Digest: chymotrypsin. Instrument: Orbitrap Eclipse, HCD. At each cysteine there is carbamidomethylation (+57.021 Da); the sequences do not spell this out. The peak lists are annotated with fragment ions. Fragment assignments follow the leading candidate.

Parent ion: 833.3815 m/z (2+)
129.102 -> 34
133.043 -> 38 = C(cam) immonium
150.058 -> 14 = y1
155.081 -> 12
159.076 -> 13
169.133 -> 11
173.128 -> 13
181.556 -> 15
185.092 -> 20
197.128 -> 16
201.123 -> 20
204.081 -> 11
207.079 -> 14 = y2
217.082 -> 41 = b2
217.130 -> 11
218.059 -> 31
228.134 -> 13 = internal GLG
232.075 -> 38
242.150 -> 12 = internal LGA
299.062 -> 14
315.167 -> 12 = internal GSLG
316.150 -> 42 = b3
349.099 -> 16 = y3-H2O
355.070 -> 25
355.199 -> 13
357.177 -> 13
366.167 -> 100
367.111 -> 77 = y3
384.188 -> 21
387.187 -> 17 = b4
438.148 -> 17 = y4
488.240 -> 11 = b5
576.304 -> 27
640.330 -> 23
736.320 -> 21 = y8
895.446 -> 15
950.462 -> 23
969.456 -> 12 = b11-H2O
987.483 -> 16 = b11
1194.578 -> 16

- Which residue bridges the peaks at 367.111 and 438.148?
  The residue matching the gap of 71.037 is alanine (A), residue mass 71.037.

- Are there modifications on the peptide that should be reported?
  No, there is none to report.

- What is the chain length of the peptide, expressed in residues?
  18 amino acid residues.

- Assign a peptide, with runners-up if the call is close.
  - TDVATGSLGQGLGAACGM | very high, 99%

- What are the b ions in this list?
  b2, b3, b4, b5 and b11.